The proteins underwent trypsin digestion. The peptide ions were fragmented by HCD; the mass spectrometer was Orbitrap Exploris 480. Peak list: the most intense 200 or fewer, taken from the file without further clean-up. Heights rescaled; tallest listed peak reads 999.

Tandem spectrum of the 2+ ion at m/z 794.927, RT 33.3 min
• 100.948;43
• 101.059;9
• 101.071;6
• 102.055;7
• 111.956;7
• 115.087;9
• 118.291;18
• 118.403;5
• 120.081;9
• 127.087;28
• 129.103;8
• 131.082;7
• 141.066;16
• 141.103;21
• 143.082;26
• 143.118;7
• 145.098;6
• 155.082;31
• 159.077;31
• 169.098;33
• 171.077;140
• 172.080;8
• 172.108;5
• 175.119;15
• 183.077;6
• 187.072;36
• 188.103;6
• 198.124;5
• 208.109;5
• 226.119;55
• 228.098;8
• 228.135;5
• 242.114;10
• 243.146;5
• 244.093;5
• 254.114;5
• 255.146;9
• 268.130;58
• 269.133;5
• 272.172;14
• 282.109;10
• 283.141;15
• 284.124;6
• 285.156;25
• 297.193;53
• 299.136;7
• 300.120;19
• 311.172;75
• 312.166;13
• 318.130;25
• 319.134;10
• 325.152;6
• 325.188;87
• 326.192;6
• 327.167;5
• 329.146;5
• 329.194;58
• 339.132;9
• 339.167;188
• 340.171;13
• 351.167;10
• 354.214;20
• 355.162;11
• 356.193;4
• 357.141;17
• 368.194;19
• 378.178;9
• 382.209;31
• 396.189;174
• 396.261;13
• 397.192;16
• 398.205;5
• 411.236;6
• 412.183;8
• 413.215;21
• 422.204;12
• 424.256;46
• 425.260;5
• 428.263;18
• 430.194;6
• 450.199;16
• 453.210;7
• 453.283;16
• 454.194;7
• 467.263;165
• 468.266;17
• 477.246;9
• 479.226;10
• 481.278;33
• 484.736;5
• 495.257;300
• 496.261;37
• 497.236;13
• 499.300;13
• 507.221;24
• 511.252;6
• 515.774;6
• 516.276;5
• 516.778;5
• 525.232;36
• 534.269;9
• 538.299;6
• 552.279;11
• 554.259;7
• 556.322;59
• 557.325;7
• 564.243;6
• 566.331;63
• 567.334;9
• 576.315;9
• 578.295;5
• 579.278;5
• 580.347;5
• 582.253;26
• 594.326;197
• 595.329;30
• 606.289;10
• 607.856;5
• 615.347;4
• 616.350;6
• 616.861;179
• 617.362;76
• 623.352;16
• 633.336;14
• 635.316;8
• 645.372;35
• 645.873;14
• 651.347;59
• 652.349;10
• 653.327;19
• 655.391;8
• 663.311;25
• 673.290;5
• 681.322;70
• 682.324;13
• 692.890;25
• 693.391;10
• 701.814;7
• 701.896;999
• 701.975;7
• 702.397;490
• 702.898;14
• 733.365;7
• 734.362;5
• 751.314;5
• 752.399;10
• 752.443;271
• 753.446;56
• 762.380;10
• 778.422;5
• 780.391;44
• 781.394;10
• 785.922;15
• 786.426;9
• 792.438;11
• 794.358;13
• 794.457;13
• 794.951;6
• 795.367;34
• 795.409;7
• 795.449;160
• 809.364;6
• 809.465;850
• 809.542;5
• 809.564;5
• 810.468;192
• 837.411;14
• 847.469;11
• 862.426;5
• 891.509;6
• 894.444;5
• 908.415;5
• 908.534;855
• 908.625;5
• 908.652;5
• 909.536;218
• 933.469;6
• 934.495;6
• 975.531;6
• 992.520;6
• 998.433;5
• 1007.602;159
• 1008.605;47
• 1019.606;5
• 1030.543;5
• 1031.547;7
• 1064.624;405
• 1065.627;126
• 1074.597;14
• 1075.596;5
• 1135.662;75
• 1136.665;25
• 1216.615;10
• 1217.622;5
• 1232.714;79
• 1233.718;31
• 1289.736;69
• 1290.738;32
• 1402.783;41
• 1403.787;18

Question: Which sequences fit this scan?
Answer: GEP(ox)GPAGVVGPVGAVGPR (good, 90%)

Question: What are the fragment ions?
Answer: E immonium 102.055 | GP-CO internal 127.087 | PA-CO internal 141.103 | P(ox)G-CO internal 143.082 | GP internal 155.082 | a2+ 159.077 | PA internal 169.098 | P(ox)G internal 171.077 | P(ox)G internal isotope 172.080 | y1+ 175.119 | b2+ 187.072 | GPA internal 226.119 | AGV internal 228.135 | y2-NH3+ 255.146 | P(ox)GP internal 268.130 | P(ox)GP internal isotope 269.133 | y2+ 272.172 | b3-H2O+ 282.109 | GPAG internal 283.141 | GAVG internal 285.156 | b3+ 300.120 | GPVG internal 311.172 | y3-NH3+ 312.166 | PAGV internal 325.188 | PAGV internal isotope 326.192 | a4+ 329.146 | y3+ 329.194 | b4-H2O+ 339.132 | P(ox)GPA internal 339.167 | P(ox)GPA internal isotope 340.171 | b4+ 357.141 | P(ox)GPAG internal 396.189 | P(ox)GPAG internal isotope 397.192 | y4-NH3+ 411.236 | PAGVV internal 424.256 | PAGVV internal isotope 425.260 | y4+ 428.263 | b5+ 454.194 | PAGVVG internal 481.278 | P(ox)GPAGV internal 495.257 | P(ox)GPAGV internal isotope 496.261 | a6+ 497.236 | y5+ 499.300 | b6-H2O+ 507.221 | b6+ 525.232 | a7+ 554.259 | y6+ 556.322 | y6+ isotope 557.325 | b7-H2O+ 564.243 | b7+ 582.253 | y14++ 616.861 | y14++ isotope 617.362 | y15++ 645.372 | y15++ isotope 645.873 | a8+ 653.327 | y7+ 655.391 | b8-H2O+ 663.311 | b8+ 681.322 | b8+ isotope 682.324 | y16++ 701.896 | y16++ isotope 702.397 | y16++ 2nd isotope 702.898 | a9+ 752.399 | y8+ 752.443 | y8+ isotope 753.446 | b9-H2O+ 762.380 | b9+ 780.391 | b9+ isotope 781.394 | precursor-H2O++ 785.922 | precursor-H2O++ isotope 786.426 | y9-NH3+ 792.438 | y9+ 809.465 | y9+ isotope 810.468 | b10+ 837.411 | y10-NH3+ 891.509 | y10+ 908.534 | y10+ isotope 909.536 | y11+ 1007.602 | y11+ isotope 1008.605 | y12+ 1064.624 | y12+ isotope 1065.627 | y13+ 1135.662 | y13+ isotope 1136.665 | y14+ 1232.714 | y14+ isotope 1233.718 | y15+ 1289.736 | y15+ isotope 1290.738 | y16+ 1402.783 | y16+ isotope 1403.787

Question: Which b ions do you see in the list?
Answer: b2, b3, b4, b5, b6, b7, b8, b9 and b10.

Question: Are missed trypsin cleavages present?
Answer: The peptide contains none.